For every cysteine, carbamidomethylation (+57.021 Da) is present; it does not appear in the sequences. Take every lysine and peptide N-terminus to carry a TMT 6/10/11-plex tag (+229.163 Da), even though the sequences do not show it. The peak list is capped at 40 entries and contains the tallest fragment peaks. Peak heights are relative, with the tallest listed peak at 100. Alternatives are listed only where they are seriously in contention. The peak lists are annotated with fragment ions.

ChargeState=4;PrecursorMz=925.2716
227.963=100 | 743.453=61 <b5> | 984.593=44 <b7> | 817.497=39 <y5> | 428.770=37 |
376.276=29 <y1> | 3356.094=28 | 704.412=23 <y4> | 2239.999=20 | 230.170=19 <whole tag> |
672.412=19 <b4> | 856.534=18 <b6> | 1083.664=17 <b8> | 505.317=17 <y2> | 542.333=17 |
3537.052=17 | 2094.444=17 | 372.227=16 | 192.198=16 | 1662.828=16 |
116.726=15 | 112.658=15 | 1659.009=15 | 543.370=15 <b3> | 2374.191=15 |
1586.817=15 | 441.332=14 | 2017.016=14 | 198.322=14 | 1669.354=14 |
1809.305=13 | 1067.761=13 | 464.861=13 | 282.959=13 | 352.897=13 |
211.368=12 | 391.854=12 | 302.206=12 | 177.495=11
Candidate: TLVEAIQVANANISATNAELSTVLEVLQAEK - probable, 90%
Chemical formula: C156[13C]8H279N39[15N]2O54; Monoisotopic mass: 3697.0555 Da; Intensity explained: 36%; Protein's organism: Drosophila melanogaster; Residues the ladder does not order: T1-V3, A9-V26, Q28-A29

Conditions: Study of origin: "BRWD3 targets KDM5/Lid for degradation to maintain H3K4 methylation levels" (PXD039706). The sample was obtained from Drosophila melanogaster. Conditions of this sample: material: embryos; time: 18-24 h after egg laying; extract: anti-HA immunoprecipitation; mixed conditions: BRWD3-HA IP and Oregon-R control IP, 3 replicates each. Digest: trypsin. Instrument: Orbitrap Fusion; fragmentation: HCD.